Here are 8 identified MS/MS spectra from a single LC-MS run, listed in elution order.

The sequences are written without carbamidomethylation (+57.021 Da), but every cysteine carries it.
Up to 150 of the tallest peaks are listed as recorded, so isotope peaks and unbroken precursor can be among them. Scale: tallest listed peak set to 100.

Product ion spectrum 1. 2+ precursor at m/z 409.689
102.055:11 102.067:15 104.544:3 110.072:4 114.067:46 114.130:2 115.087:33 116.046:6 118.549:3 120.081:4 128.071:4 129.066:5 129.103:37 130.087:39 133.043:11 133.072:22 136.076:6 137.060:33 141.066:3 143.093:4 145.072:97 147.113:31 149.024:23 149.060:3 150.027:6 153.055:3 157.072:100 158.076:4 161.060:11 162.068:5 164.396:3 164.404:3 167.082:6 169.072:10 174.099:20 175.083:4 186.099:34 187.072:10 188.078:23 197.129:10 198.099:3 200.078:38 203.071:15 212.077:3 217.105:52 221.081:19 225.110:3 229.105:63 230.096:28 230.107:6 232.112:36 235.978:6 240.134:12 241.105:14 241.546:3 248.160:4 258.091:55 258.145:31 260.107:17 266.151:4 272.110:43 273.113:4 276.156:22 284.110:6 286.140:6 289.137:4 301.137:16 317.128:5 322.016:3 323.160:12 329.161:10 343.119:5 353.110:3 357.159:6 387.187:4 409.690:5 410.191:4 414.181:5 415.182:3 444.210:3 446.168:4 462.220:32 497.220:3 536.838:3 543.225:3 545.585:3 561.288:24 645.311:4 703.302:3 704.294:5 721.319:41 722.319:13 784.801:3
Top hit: PCVGEEK
Confidence: very high
Cleavages seen: 6 of 6 | Species: Mus musculus | Neutral mass: 817.363 Da | Order not shown by the fragments: none
Assigned peaks: 102.06: E immonium, 129.10: y1-H2O, 130.09: y1-NH3, 133.04: C(cam) immonium, 147.11: y1, 230.10: a2, 258.09: b2, 258.15: y2-H2O, 276.16: y2, 286.14: int. VGE, 317.13: int. CVG, 329.16: a3, 357.16: b3, 387.19: y3-H2O, 409.69: prec²⁺, 410.19: prec²⁺+i, 414.18: b4, 415.18: int. VGEE, 444.21: y4-H2O, 446.17: int. CVGE, 462.22: y4, 543.23: b5, 561.29: y5, 703.30: y6-H2O, 704.29: y6-NH3, 721.32: y6, 722.32: y6+i

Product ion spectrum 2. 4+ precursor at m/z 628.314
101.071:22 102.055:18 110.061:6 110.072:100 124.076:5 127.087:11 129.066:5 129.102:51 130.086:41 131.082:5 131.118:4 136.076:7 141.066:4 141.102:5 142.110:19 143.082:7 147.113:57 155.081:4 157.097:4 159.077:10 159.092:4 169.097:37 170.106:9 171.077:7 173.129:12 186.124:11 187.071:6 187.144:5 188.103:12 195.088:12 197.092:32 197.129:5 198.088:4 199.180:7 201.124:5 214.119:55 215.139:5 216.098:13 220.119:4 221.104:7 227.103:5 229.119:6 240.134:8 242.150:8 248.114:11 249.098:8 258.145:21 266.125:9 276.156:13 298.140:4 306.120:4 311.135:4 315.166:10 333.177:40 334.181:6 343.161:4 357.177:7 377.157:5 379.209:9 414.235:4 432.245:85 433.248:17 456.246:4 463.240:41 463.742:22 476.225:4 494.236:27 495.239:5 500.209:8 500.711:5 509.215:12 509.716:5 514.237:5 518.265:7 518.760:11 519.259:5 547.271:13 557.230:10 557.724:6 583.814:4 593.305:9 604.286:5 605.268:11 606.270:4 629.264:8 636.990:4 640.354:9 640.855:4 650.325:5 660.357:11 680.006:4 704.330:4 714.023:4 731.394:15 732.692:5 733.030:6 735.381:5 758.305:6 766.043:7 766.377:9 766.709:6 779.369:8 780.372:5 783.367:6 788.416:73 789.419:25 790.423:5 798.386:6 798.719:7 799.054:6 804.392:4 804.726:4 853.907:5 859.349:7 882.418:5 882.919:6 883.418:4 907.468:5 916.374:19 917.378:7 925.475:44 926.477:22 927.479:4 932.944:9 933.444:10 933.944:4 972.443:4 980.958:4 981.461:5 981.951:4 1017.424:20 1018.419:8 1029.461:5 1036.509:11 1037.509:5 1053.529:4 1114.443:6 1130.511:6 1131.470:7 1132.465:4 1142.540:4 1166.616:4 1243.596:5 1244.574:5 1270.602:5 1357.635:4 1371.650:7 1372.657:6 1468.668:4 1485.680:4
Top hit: VNTGTEDRQNDILQHGALDVGEK with an M+1 precursor
Confidence: very high
Cleavages seen: 14 of 22 | Species: Mus musculus | Neutral mass: 2509.227 Da (M+1 peak) | Order not shown by the fragments: V1-N2, G4-D11
Assigned peaks: 101.07: Q immonium, 102.06: E immonium, 110.07: H immonium, 129.07: int. GA, 129.10: y1-H2O, 130.09: y1-NH3, 131.08: int. TG-CO, 141.07: int. TG-H2O, 147.11: y1, 157.10: int. VG, 159.08: int. TG, 186.12: a2, 187.07: int. GE, 188.10: int. NT-CO, 195.09: int. HG, 197.09: b2-NH3, 198.09: int. NT-H2O, 201.12: int. DI-CO, 214.12: b2, 216.10: int. NT, 229.12: int. DI, 242.15: int. LQ, 258.15: y2-H2O, 266.13: int. QH, 276.16: y2, 298.14: b3-NH3, 315.17: b3, 333.18: y3, 334.18: y3+i, 343.16: int. NDI, 357.18: int. GALD, 379.21: int. LQH, 414.24: y4-H2O, 432.25: y4, 433.25: y4+i, 456.25: int. NDIL, 463.24: y9²⁺, 463.74: y9²⁺+i, 514.24: int. DRQN, 518.27: y10-H2O²⁺, 518.76: y10-NH3²⁺, 519.26: y10-NH3²⁺+i, 547.27: y5, 583.81: y11²⁺, 640.35: y12²⁺, 640.86: y12²⁺+i, 660.36: y6, 731.39: y7, 766.04: y21³⁺, 766.38: y21³⁺+i, 766.71: y21³⁺+2i, 788.42: y8, 789.42: y8+i, 790.42: y8+2i, 907.47: y9-H2O, 925.48: y9, 926.48: y9+i, 927.48: y9+2i, 1036.51: y10-NH3, 1037.51: y10-NH3+i, 1053.53: y10, 1166.62: y11

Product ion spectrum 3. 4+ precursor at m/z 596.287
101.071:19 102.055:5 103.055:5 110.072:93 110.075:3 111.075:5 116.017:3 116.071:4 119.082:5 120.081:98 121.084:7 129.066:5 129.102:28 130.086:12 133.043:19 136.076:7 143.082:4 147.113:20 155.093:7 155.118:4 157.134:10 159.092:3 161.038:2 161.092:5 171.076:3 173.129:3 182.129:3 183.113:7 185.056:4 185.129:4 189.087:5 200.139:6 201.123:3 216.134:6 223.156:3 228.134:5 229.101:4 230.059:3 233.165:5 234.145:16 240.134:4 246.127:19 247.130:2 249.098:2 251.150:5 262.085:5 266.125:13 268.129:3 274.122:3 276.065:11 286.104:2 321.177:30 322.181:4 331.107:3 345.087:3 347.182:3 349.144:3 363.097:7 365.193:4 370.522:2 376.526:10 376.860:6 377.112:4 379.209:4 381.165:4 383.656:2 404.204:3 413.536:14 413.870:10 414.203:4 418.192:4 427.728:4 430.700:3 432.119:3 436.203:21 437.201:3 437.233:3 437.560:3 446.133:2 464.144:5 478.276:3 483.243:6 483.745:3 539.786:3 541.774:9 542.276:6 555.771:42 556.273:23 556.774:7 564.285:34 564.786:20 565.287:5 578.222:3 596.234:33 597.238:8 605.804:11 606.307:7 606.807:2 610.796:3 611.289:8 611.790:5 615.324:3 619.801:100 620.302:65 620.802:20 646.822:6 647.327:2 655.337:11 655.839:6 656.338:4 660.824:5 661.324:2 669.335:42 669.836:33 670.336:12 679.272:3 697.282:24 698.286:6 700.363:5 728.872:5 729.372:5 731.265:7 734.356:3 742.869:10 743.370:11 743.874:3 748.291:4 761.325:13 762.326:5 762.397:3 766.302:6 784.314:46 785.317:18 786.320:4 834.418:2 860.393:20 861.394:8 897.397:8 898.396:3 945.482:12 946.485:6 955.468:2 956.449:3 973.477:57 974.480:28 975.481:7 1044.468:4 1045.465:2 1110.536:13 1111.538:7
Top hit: CLDRSEVLHQVFISTCDSSK with an M+1 precursor
Confidence: very high
Cleavages seen: 14 of 19 | Species: Mus musculus | Neutral mass: 2381.119 Da (M+1 peak) | Order not shown by the fragments: C1-L2, D3-E6, T15-C16
Assigned peaks: 101.07: Q immonium, 102.06: E immonium, 110.07: H immonium, 111.08: H immonium+i, 120.08: F immonium, 121.08: F immonium+i, 129.10: y1-H2O, 130.09: y1-NH3, 133.04: a1, 147.11: y1, 161.09: y3²⁺, 171.08: int. ST-H2O, 173.13: int. IS-CO, 183.11: int. IS-H2O, 189.09: int. ST, 200.14: int. QV-CO, 201.12: int. IS, 216.13: y2-H2O, 223.16: int. LH-CO, 228.13: int. QV, 234.15: y2, 246.13: a2, 247.13: a2+i, 251.15: int. LH, 262.09: int. TC, 266.13: int. HQ, 274.12: b2, 276.07: int. CD, 321.18: y3, 322.18: y3+i, 345.09: int. CDS-H2O, 349.14: y6²⁺, 363.10: int. CDS, 365.19: int. HQV, 377.11: int. TCD, 379.21: int. LHQ, 381.17: b6²⁺, 383.66: y7-H2O²⁺, 413.54: b10³⁺, 413.87: b10³⁺+i, 414.20: b10³⁺+2i, 418.19: y4-H2O, 430.70: b7²⁺, 436.20: y4, 464.14: int. STCD, 478.28: int. VLHQ, 555.77: b9²⁺, 556.27: b9²⁺+i, 556.77: b9²⁺+2i, 578.22: y5-H2O, 610.80: b10-H2O²⁺, 611.29: b10-NH3²⁺, 611.79: b10-NH3²⁺+i, 619.80: b10²⁺, 620.30: b10²⁺+i, 620.80: b10²⁺+2i, 660.82: b11-NH3²⁺, 661.32: b11-NH3²⁺+i, 669.34: b11²⁺, 669.84: b11²⁺+i, 670.34: b11²⁺+2i, 679.27: y6-H2O, 697.28: y6, 698.29: y6+i, 734.36: b12-NH3²⁺, 742.87: b12²⁺, 743.37: b12²⁺+i, 743.87: b12²⁺+2i, 761.33: b6, 762.33: b6+i, 766.30: y7-H2O, 784.31: y7, 785.32: y7+i, 786.32: y7+2i, 834.42: b14-NH3²⁺, 860.39: b7, 861.39: b7+i, 897.40: y8, 898.40: y8+i, 945.48: a8, 946.49: a8+i, 955.47: b8-H2O, 956.45: b8-NH3, 973.48: b8, 974.48: b8+i, 975.48: b8+2i, 1044.47: y9, 1045.47: y9+i, 1110.54: b9, 1111.54: b9+i

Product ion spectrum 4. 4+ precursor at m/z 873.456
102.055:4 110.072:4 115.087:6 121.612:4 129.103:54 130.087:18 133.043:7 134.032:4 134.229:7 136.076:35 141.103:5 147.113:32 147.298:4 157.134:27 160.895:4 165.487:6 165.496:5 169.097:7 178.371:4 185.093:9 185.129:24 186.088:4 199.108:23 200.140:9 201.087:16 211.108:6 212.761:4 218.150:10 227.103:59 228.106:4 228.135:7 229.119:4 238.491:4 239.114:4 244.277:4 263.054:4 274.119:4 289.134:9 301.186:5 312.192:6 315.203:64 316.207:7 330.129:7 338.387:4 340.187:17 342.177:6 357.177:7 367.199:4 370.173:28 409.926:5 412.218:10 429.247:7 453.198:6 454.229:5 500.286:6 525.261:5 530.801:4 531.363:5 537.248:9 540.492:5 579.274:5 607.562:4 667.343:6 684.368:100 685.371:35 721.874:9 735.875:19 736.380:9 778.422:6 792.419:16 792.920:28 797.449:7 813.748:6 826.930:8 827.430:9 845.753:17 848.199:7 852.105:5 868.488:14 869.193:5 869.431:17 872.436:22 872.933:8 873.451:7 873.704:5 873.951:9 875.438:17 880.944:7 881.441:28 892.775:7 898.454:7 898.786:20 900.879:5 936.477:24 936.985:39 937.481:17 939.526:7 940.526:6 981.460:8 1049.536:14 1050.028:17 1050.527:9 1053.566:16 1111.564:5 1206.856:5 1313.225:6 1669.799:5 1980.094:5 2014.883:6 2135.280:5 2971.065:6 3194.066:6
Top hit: ERYQSHRDTIALLCKPEPELNAAIPSANPAK with an M+1 precursor
Confidence: high
Cleavages seen: 14 of 30 | Species: Mus musculus | Neutral mass: 3489.795 Da (M+1 peak) | Order not shown by the fragments: E1-L12, C14-K15, P16-E17, P18-L20, P25-S26
Assigned peaks: 102.06: a1, 110.07: H immonium, 129.10: y1-H2O, 130.09: y1-NH3, 133.04: C(cam) immonium, 136.08: Y immonium, 147.11: y1, 200.14: y2-H2O, 218.15: y2, 315.20: y3, 316.21: y3+i, 340.19: int. PEL, 357.18: int. ELN, 370.17: int. PSAN, 412.22: y4-NH3, 429.25: y4, 453.20: int. PEPE, 454.23: int. PELN, 500.29: y5, 667.34: y7-NH3, 684.37: y7, 685.37: y7+i, 735.88: b12²⁺, 736.38: b12²⁺+i, 792.42: b13²⁺, 792.92: b13²⁺+i, 797.45: y8, 868.49: y9, 898.45: b23³⁺, 898.79: b23³⁺+i, 936.48: b15²⁺, 936.99: b15²⁺+i, 937.48: b15²⁺+2i, 939.53: y10, 940.53: y10+i, 1049.54: b17²⁺, 1053.57: y11

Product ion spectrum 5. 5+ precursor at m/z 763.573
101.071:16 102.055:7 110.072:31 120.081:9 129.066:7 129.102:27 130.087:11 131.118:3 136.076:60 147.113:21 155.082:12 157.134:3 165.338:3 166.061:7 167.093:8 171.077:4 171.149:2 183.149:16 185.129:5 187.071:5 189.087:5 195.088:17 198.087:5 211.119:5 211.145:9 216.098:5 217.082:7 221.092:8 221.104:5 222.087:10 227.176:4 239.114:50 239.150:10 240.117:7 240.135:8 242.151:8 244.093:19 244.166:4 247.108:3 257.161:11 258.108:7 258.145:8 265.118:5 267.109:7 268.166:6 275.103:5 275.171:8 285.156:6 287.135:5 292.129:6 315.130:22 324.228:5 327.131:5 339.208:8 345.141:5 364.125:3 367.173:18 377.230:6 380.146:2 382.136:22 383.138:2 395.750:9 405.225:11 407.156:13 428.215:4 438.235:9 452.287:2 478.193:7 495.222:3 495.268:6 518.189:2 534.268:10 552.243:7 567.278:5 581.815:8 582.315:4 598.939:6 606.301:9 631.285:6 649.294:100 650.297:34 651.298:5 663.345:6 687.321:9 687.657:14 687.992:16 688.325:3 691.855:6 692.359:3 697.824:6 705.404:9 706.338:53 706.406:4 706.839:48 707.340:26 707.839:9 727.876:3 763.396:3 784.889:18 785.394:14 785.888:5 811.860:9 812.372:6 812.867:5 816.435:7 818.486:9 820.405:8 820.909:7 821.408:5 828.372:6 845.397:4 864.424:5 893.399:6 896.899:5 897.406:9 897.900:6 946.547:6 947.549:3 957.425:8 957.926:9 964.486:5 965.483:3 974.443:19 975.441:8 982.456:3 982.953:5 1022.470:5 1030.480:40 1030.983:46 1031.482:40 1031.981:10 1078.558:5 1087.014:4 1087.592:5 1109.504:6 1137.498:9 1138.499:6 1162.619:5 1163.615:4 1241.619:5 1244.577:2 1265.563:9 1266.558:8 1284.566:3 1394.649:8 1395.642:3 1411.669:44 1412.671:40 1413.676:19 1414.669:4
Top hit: THQKPIIQSEYGADAIPGIHEDPPRMFSEEYQK with an M+2 precursor
Confidence: very high
Cleavages seen: 19 of 32 | Species: Mus musculus | Neutral mass: 3812.829 Da (M+2 peak) | Order not shown by the fragments: T1-H2, P5-I6, S9-E10, A13-D14, P17-I19, E21-D22, P23-E29
Assigned peaks: 101.07: Q immonium, 102.06: E immonium, 110.07: H immonium, 120.08: F immonium, 129.07: int. GA, 129.10: y1-H2O, 130.09: y1-NH3, 136.08: Y immonium, 147.11: y1, 155.08: int. PG, 157.13: int. AI-CO, 183.15: int. PI-CO, 185.13: int. AI, 187.07: int. AD, 189.09: int. SE-CO, 198.09: int. QS-H2O, 211.12: a2, 211.15: int. PI, 216.10: int. QS, 217.08: int. SE, 221.09: int. YG, 221.10: b2-H2O, 227.18: int. II, 239.11: b2, 240.12: b2+i, 242.15: int. IQ, 244.09: int. GAD, 257.16: y2-H2O, 258.11: int. ADA, 258.15: y2-NH3, 267.11: int. HE, 268.17: int. IPG, 275.17: y2, 292.13: int. YQ, 315.13: int. GADA, 324.23: int. PII, 327.13: int. QSE-H2O, 345.14: int. QSE, 364.13: int. HED-H2O, 367.17: b3, 380.15: int. SEY, 382.14: int. HED, 383.14: int. HED+i, 405.23: int. PGIH, 407.16: int. YGAD, 438.24: y3, 452.29: int. PIIQ, 495.22: int. IHED, 495.27: b4, 534.27: int. PGIHE, 567.28: y4, 581.82: b10²⁺, 582.32: b10²⁺+i, 649.29: y10-NH3²⁺, 663.35: b11²⁺, 687.32: y17³⁺, 687.66: y17³⁺+i, 687.99: y17³⁺+2i, 688.33: y17³⁺+3i, 691.86: b12²⁺, 692.36: b12²⁺+i, 697.82: y11-NH3²⁺, 705.40: b6, 706.34: y11²⁺, 706.41: b6+i, 706.84: y11²⁺+i, 707.34: y11²⁺+2i, 707.84: y11²⁺+3i, 784.89: b14²⁺, 785.39: b14²⁺+i, 818.49: b7, 820.41: b15²⁺, 820.91: b15²⁺+i, 821.41: b15²⁺+2i, 828.37: y13²⁺, 896.90: y14²⁺, 897.41: y14²⁺+i, 897.90: y14²⁺+2i, 946.55: b8, 947.55: b8+i, 1030.48: y17²⁺, 1030.98: y17²⁺+i, 1031.48: y17²⁺+2i, 1031.98: y17²⁺+3i, 1087.01: y18²⁺, 1162.62: b10, 1163.62: b10+i, 1394.65: y11-NH3, 1395.64: y11-NH3+i, 1411.67: y11, 1412.67: y11+i, 1413.68: y11+2i, 1414.67: y11+3i

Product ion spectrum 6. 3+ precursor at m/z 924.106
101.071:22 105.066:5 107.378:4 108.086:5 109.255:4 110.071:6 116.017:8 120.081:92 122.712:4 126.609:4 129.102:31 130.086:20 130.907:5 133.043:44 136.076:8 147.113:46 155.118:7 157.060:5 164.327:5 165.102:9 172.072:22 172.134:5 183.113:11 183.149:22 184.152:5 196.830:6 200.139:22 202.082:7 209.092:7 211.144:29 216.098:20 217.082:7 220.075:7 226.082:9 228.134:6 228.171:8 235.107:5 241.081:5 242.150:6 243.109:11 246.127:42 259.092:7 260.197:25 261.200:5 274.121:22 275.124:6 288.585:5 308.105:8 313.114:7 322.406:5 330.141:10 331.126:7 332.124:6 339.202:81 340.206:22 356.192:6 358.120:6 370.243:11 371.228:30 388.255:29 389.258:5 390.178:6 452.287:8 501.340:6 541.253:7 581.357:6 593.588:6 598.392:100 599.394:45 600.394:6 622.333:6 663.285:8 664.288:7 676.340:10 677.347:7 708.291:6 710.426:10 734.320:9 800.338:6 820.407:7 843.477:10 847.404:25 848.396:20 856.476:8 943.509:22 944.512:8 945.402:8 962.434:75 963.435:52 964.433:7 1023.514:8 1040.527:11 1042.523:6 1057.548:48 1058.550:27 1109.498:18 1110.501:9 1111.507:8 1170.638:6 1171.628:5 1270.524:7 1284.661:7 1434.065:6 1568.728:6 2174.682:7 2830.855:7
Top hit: NGDGYRALDFCSQNINSEEPLQLK with an M+2 precursor
Confidence: very high
Cleavages seen: 15 of 23 | Species: Mus musculus | Neutral mass: 2769.296 Da (M+2 peak) | Order not shown by the fragments: N1-G2, D3-R6, C11-N14
Assigned peaks: 101.07: Q immonium, 120.08: F immonium, 129.10: y1-H2O, 130.09: y1-NH3, 133.04: C(cam) immonium, 136.08: Y immonium, 147.11: y1, 172.07: b2, 183.15: int. PL-CO, 184.15: int. PL-CO+i, 200.14: int. NI-CO, 202.08: int. NS, 211.14: int. PL, 216.10: int. SQ, 217.08: int. SE, 228.13: int. NI, 241.08: int. EE-H2O, 242.15: int. LQ, 243.11: int. QN, 259.09: int. EE, 260.20: y2, 261.20: y2+i, 308.11: int. FC, 313.11: int. NSE-H2O, 330.14: int. SQN, 331.13: int. NSE, 339.20: int. PLQ, 340.21: int. PLQ+i, 356.19: int. QNI, 370.24: y3-H2O, 371.23: y3-NH3, 388.26: y3, 389.26: y3+i, 452.29: int. PLQL, 501.34: y4, 598.39: y5, 599.39: y5+i, 600.39: y5+2i, 663.29: b6, 664.29: b6+i, 734.32: b7, 847.40: b8, 856.48: y7, 943.51: y8, 944.51: y8+i, 945.40: b9-NH3, 962.43: b9, 963.44: b9+i, 964.43: b9+2i, 1040.53: y9-NH3, 1057.55: y9, 1058.55: y9+i, 1109.50: b10, 1110.50: b10+i, 1111.51: b10+2i, 1170.64: y10

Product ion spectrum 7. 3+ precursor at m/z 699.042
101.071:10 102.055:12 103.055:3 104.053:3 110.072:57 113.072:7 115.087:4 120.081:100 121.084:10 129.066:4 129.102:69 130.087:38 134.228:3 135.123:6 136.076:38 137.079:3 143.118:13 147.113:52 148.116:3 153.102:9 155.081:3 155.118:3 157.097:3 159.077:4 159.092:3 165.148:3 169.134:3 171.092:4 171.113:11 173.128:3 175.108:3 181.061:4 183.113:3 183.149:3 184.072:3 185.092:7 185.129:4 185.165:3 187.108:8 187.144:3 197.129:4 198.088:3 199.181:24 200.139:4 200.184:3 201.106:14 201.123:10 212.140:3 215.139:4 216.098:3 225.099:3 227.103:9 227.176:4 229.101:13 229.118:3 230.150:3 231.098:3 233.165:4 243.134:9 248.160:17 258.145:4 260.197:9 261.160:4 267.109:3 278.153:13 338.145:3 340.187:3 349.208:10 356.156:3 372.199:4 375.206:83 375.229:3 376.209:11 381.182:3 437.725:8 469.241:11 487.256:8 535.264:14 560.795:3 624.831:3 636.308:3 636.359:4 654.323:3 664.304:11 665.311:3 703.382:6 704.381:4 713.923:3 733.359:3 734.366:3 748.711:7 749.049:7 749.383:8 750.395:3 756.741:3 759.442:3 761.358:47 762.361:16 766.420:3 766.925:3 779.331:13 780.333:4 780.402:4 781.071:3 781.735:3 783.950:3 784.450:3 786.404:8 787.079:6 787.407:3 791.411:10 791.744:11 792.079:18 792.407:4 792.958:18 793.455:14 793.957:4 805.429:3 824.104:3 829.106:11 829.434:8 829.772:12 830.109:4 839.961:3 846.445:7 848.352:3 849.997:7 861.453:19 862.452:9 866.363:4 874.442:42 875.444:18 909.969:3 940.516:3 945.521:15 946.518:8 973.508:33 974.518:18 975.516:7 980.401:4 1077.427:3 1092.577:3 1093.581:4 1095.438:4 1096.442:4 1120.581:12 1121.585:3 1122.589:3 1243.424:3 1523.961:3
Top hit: RSQYPEIVFLGTGSAIPMK with an M+1 precursor
Confidence: very high
Cleavages seen: 11 of 18 | Species: Mus musculus | Neutral mass: 2094.104 Da (M+1 peak) | Order not shown by the fragments: R1-Q3, P5-E6, G11-T12, G13-I16
Assigned peaks: 101.07: Q immonium, 102.06: E immonium, 104.05: M immonium, 120.08: F immonium, 121.08: F immonium+i, 129.10: y1-H2O, 130.09: y1-NH3, 136.08: Y immonium, 137.08: Y immonium+i, 143.12: int. LG-CO, 147.11: y1, 148.12: y1+i, 159.08: int. GT, 171.11: int. LG, 185.13: int. AI, 198.09: int. SQ-H2O, 201.11: int. PM-CO, 215.14: int. EI-CO, 216.10: int. SQ, 227.10: int. PE, 229.10: int. PM, 233.17: int. FL-CO, 243.13: int. EI, 261.16: int. FL, 278.15: y2, 340.19: int. PEI, 372.20: b3, 375.21: y3, 376.21: y3+i, 381.18: b6²⁺, 437.73: b7²⁺, 487.26: b8²⁺, 535.26: b4, 560.80: b9²⁺, 703.38: y7, 704.38: y7+i, 733.36: a6, 734.37: a6+i, 761.36: b6, 762.36: b6+i, 846.45: a7, 861.45: y9, 862.45: y9+i, 874.44: b7, 875.44: b7+i, 945.52: a8, 946.52: a8+i, 973.51: b8, 974.52: b8+i, 975.52: b8+2i, 1092.58: a9, 1093.58: a9+i, 1120.58: b9, 1121.59: b9+i, 1122.59: b9+2i

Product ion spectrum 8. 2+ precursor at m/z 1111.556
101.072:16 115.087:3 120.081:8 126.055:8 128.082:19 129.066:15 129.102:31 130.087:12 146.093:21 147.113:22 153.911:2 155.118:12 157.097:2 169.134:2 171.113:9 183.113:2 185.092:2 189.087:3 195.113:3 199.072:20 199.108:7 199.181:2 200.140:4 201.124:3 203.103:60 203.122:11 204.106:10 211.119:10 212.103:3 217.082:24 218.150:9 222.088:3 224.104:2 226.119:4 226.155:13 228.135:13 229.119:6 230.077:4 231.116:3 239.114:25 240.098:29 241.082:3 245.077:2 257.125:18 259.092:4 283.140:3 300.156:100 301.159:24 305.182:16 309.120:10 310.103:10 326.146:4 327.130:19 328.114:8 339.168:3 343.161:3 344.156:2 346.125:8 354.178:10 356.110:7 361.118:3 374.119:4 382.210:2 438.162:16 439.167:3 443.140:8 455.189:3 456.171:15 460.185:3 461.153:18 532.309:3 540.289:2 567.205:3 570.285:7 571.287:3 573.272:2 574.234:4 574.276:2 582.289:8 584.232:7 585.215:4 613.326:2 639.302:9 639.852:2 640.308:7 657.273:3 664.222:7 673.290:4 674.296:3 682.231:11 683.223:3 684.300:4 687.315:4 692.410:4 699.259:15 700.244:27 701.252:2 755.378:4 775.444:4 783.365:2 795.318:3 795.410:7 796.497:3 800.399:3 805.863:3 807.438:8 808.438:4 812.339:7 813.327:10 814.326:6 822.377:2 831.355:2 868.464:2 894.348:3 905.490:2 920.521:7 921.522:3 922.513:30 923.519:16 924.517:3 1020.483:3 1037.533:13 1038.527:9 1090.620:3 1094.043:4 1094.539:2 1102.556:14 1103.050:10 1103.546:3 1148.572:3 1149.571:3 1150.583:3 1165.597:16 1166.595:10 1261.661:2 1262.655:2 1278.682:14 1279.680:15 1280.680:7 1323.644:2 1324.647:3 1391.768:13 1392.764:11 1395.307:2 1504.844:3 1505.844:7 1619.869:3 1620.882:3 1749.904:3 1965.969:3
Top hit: QQSEEDLLLQDFSRNLSAK with an M+1 precursor
Confidence: very high
Cleavages seen: 14 of 18 | Species: Mus musculus | Neutral mass: 2221.097 Da (M+1 peak) | Order not shown by the fragments: S13-R14, N15-L16
Assigned peaks: 101.07: a1, 120.08: F immonium, 129.10: y1-H2O, 130.09: y1-NH3, 147.11: y1, 200.14: y2-H2O, 201.12: y2-NH3, 218.15: y2, 239.11: b2-H2O, 240.10: b2-NH3, 257.13: b2, 305.18: y3, 326.15: b3-H2O, 327.13: b3-NH3, 328.11: int. SEE-H2O, 344.16: b3, 346.13: int. SEE, 356.11: int. EED-H2O, 374.12: int. EED, 455.19: b4-H2O, 456.17: b4-NH3, 461.15: int. SEED, 532.31: y5, 584.23: b5-H2O, 585.22: b5-NH3, 699.26: b6-H2O, 700.24: b6-NH3, 701.25: b6-NH3+i, 775.44: y7, 812.34: b7-H2O, 813.33: b7-NH3, 814.33: b7-NH3+i, 905.49: y8-NH3, 922.51: y8, 923.52: y8+i, 924.52: y8+2i, 1037.53: y9, 1102.56: prec-NH3²⁺, 1103.05: prec-NH3²⁺+i, 1103.55: prec-NH3²⁺+2i, 1148.57: y10-NH3, 1149.57: y10-NH3+i, 1150.58: y10-NH3+2i, 1165.60: y10, 1166.60: y10+i, 1261.66: y11-NH3, 1262.66: y11-NH3+i, 1278.68: y11, 1279.68: y11+i, 1280.68: y11+2i, 1391.77: y12, 1392.76: y12+i, 1504.84: y13, 1505.84: y13+i, 1619.87: y14, 1620.88: y14+i

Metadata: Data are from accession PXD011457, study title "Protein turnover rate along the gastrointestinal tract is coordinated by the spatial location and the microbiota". Organism: Mus musculus. Enzyme used for proteolysis: trypsin. For these spectra the fragmentation method was HCD.